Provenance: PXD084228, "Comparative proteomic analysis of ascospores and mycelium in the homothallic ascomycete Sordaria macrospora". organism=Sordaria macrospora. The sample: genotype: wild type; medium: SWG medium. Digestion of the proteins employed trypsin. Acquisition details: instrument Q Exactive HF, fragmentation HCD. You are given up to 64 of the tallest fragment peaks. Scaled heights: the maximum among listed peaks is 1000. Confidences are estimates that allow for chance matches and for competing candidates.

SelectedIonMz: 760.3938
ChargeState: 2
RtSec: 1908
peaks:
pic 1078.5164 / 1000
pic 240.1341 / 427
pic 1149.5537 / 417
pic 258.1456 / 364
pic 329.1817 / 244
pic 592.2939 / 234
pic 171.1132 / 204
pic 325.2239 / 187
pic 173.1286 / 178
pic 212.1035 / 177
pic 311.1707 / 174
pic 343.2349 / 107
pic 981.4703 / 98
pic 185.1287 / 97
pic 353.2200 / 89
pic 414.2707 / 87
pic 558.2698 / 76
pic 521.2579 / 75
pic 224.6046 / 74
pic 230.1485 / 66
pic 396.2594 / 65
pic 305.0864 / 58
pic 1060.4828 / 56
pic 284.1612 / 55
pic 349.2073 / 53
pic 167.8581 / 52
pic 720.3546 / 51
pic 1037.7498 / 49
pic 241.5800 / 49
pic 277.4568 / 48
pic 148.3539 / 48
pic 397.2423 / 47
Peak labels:
| m/z | ion |
|---|---|
| 349.2073 | y3 +TTK |
| 521.2579 | y4 +D(+57.02) |
| 592.2939 | y5 +A |
| 720.3546 | y6 +Q |
| 981.4703 | y8 +NF |
| 1078.5164 | y9 +P |
| 1149.5537 | y10 +A |
| 171.1132 | b2 +LG |
| 258.1456 | b3 +S |
| 240.1341 | b3-H2O |
| 353.2200 | b4-H2O |
| 230.1485 | a3 |
| 185.1287 | internal IA |
| 212.1035 | internal PN |
| 329.1817 | internal GSIA |
| 558.2698 | internal PNFQA |
Sequence: LGSIAPNFQAD(+57.02)TTK (0.90)
Mods: carbamidomethylation on D11
Chemical formula: C66H106N18O23
Monoisotopic mass: 1518.7678 Da
Precursor mass error: +3.4 ppm
Matched intensity: 73%
Bonds covered: 9 of 13
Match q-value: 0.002
Source protein: Thioredoxin domain-containing protein (SMACR_07435, A0A8S8ZLW2)
Position in protein: 12-25
Organism: Sordaria macrospora
Order not shown by the fragments: L1-G2, N7-F8, T12-K14